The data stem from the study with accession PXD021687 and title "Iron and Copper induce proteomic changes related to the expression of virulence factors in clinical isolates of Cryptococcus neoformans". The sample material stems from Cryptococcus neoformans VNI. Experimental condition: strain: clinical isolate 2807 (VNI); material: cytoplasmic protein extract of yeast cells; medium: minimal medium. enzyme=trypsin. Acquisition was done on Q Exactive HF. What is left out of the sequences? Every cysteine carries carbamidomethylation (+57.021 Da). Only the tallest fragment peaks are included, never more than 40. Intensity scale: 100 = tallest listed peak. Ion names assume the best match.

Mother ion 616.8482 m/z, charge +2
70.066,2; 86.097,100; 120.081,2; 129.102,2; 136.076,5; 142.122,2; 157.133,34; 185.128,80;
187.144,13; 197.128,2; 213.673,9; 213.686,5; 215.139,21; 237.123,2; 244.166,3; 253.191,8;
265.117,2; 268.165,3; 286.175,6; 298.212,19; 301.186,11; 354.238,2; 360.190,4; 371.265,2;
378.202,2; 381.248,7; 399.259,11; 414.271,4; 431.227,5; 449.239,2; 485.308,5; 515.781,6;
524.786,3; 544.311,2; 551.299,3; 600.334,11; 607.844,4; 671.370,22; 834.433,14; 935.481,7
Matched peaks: 244.166 = y_2 | 301.186 = y_3 | 414.271 = y_4 | 485.308 = y_5 | 600.334 = y_6 | 671.370 = y_7 | 834.433 = y_8 | 935.481 = y_9 | 524.786 = y_10^2 | 185.128 = b_2 | 298.212 = b_3 | 399.259 = b_4 | 129.102 = y_1-18 | 515.781 = y_10-18^2 | 551.299 = y_11-18^2 | 381.248 = b_4-18 | 544.311 = b_5-18 | 157.133 = a_2 | 371.265 = a_4 | 607.844 = precursor-18^2 | 187.144 = internal LT-28 | 197.128 = internal LT-18 | 215.139 = internal LT | 237.123 = internal TY-28 | 265.117 = internal TY | 268.165 = internal LGP | 286.175 = internal ALT | 360.190 = internal LTY-18 | 378.202 = internal LTY | 449.239 = internal ALTY | 70.066 = P immonium | 86.097 = L/I immonium | 136.076 = Y immonium
What it could be:
  LALTYADALGPK	0.99
Modifications: none
Formula: C57H93N13O17
Calculated monoisotopic mass: 1231.6812 Da
Mass error: +0.5 ppm
Explained intensity: 93%
Cleavages seen: 9 of 11
From protein: Endothelin-converting enzyme (CNAG_03935, J9VP38)
Species: Cryptococcus neoformans
Precursor neutral mass: 1231.682 Da
Residues the ladder does not order: L1-A2, P11-K12